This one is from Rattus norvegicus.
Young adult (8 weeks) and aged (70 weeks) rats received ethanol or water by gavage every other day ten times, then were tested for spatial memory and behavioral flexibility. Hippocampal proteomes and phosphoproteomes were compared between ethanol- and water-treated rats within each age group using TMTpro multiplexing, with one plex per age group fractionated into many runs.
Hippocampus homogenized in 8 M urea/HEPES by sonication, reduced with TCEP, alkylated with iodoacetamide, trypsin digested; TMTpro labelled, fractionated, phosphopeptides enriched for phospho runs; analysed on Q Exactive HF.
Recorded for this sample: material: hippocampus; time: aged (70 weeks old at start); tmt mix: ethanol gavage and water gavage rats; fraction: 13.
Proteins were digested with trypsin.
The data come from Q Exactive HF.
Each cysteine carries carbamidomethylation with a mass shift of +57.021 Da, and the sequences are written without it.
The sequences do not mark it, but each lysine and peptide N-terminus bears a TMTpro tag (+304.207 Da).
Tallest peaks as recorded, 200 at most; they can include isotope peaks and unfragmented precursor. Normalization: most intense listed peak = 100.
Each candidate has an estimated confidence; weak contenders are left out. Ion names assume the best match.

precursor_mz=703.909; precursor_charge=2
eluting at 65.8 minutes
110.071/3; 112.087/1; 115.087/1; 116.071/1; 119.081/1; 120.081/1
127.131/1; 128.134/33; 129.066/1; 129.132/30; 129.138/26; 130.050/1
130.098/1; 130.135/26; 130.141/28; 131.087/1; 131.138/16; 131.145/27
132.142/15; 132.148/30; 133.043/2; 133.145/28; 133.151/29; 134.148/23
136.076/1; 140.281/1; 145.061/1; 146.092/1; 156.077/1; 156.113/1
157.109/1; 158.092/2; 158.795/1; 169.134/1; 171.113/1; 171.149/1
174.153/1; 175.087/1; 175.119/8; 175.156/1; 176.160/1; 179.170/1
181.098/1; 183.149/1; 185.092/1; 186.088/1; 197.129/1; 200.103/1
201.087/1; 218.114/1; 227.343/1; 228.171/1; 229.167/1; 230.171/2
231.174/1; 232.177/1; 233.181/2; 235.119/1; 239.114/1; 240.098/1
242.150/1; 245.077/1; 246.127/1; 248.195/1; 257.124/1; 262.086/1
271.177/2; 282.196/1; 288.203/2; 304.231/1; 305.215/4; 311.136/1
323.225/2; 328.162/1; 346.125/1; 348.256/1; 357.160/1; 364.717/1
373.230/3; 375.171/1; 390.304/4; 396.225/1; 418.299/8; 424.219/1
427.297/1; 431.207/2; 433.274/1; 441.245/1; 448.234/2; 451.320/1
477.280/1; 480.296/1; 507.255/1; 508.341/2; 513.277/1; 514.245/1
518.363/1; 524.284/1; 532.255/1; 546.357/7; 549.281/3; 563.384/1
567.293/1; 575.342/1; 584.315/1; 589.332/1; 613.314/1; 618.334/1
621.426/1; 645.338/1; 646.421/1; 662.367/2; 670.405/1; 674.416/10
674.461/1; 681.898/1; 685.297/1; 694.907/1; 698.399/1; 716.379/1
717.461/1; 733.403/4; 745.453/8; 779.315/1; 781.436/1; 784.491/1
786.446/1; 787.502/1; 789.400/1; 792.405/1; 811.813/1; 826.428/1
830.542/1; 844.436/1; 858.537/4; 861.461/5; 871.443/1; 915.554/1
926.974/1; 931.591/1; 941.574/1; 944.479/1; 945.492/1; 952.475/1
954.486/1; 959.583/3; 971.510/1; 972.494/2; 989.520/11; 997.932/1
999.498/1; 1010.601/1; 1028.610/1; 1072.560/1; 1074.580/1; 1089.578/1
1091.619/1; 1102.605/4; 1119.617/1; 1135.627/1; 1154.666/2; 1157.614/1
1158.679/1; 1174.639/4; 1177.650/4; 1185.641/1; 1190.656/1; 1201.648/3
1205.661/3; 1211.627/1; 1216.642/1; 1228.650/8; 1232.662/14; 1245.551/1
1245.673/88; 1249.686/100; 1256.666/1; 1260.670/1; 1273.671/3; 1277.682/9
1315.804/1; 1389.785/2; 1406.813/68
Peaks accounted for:
- y1 +R, 175.12
- y2 +L, 288.20
- y3 +C, 448.23
- y4 +T, 549.28
- y5 +L, 662.37
- y6 +A, 733.40
- y7 +Q, 861.46
- y8 +Q, 989.52
- b1 +L, 418.30
- b2 +Q, 546.36
- b3 +Q, 674.42
- b4 +A, 745.45
- b5 +L, 858.54
- b6 +T, 959.58
- b7 +C, 1119.62
- y1-H2O, 157.11
- y1-NH3, 158.09
- y2-NH3, 271.18
- y3-NH3, 431.21
- y4-NH3, 532.26
- y5-NH3, 645.34
- y6-NH3, 716.38
- y7-NH3, 844.44
- y8-H2O, 971.51
- y8-NH3, 972.49
- b6-H2O, 941.57
- a1, 390.30
- a2, 518.36
- a3, 646.42
- a4, 717.46
- a5, 830.54
- a6, 931.59
- a7, 1091.62
- prec-H2O^2+, 694.91
- prec, 1406.81
- internal-QQA, 328.16
- internal-LTC-H2O, 357.16
- internal-LTC, 375.17
- internal-QQAL, 441.25
- immonium R-NH3, 112.09
- immonium C(cam), 133.04
- intact tag, 305.22
- reporter ion, 127.13
- reporter ion, 128.13
- reporter ion, 129.13
- reporter ion, 129.14
- reporter ion, 130.14
- reporter ion, 130.14
- reporter ion, 131.14
- reporter ion, 131.15
- reporter ion, 132.14
- reporter ion, 132.15
- reporter ion, 133.15
- reporter ion, 133.15
- reporter ion, 134.15
Peptide call: LQQALTCLR [99%]
Modifications: only the fixed ones | Formula: C54[13C]7H108N16[15N]2O17S | Cleavages seen: 8 of 8 | Protein: Kinase suppressor of ras 1 (Ksr1, A0A8I6AAT0) | Protein's organism: Rattus norvegicus | Stretches of unproven order: none